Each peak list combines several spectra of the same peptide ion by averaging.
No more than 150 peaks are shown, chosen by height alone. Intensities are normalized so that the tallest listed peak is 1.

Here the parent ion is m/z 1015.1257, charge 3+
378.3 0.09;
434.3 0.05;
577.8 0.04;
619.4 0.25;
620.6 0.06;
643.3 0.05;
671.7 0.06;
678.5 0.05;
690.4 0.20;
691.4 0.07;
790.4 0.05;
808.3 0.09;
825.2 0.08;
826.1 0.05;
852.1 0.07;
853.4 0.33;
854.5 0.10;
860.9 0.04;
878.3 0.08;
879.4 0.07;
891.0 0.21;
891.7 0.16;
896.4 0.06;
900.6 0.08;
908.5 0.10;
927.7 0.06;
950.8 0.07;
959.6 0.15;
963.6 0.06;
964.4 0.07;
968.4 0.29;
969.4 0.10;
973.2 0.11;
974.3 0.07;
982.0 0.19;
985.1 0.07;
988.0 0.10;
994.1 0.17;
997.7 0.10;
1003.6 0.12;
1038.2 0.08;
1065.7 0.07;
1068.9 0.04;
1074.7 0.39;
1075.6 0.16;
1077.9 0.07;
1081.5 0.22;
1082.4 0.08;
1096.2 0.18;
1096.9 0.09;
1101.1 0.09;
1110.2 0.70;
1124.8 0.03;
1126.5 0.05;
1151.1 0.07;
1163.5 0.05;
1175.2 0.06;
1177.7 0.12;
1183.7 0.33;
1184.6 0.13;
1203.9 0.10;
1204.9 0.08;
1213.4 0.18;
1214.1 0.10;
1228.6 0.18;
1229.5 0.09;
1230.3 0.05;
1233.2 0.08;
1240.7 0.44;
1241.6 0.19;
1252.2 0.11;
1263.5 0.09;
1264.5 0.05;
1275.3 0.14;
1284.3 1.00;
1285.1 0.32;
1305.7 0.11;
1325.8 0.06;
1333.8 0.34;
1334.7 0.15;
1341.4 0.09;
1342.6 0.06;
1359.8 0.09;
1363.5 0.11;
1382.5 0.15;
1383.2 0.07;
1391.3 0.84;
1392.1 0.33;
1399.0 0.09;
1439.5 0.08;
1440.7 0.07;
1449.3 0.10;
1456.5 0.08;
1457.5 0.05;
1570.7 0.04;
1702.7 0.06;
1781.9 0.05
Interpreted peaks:
* 434.3 = y4
* 619.4 = y6
* 690.4 = y7
* 853.4 = y8
* 968.4 = y9
* 1081.5 = y10
* 1228.6 = y11
* 891.0 = y17(2+)
* 959.6 = y18(2+)
* 1074.7 = y20(2+)
* 1110.2 = y21(2+)
* 1183.7 = y22(2+)
* 1240.7 = y23(2+)
* 1284.3 = y24(2+)
* 1333.8 = y25(2+)
* 1391.3 = y26(2+)
* 378.3 = b3
* 896.4 = b8
* 1126.5 = b10
* 1263.5 = b11
* 1702.7 = b16
* 852.1 = b16(2+)
* 908.5 = b17(2+)
* 982.0 = b18(2+)
* 1096.2 = b20(2+)
* 1177.7 = b21(2+)
* 1213.4 = b22(2+)
* 1305.7 = b24(2+)
* 1363.5 = b25(2+)
* 1399.0 = b26(2+)
* 1449.3 = b27(2+)
* 1101.1 = y21-18(2+)
* 1275.3 = y24-18(2+)
* 808.3 = b7-17
* 1570.7 = b15-17
* 620.6 = y6 isotope
* 691.4 = y7 isotope
* 854.5 = y8 isotope
* 969.4 = y9 isotope
* 1082.4 = y10 isotope
* 1229.5 = y11 isotope
* 1264.5 = b11 isotope
Candidate peptides:
1) VYDVSNFADDHPGGLDIM(+15.99)LDYAGQDATK	high, 99%
Elemental formula: C132H195N33O48S
Calculated mass: 3042.3553 Da
Protein: Probable cytochrome b5 1 (SPBC29A10.16c, O94391)

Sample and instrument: The sample was obtained from Schizosaccharomyces pombe. The fragments were produced by CID. Fragment masses are of low resolution, good to about 0.5 m/z.